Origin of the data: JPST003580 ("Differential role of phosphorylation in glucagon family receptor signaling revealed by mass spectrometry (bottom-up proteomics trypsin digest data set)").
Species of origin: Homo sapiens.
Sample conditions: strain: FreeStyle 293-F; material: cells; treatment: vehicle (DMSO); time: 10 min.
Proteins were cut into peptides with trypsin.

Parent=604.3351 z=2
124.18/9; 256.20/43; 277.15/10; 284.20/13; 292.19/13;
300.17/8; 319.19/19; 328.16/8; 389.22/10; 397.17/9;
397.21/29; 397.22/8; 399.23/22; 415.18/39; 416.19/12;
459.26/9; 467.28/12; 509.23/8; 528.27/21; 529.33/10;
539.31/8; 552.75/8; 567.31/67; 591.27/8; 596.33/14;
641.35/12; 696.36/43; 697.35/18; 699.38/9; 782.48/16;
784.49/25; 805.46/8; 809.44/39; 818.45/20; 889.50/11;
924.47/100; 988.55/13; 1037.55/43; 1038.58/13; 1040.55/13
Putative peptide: (cam)-LLDIEGLYSK (prob. 80%); else anything else (prob. 20%)
Interpreted peaks:
| m/z | ion |
|---|---|
| 924.47 | y8 |
| 567.31 | y5 |
| 256.20 | a2 |
| 696.36 | y6 |
| 1037.55 | y9 |
| 415.18 | internal-DIEG |
| 809.44 | y7 |
| 397.21 | y3 |
| 399.23 | b3 |
| 284.20 | b2 |
| 641.35 | b5 |
| 277.15 | internal-LY |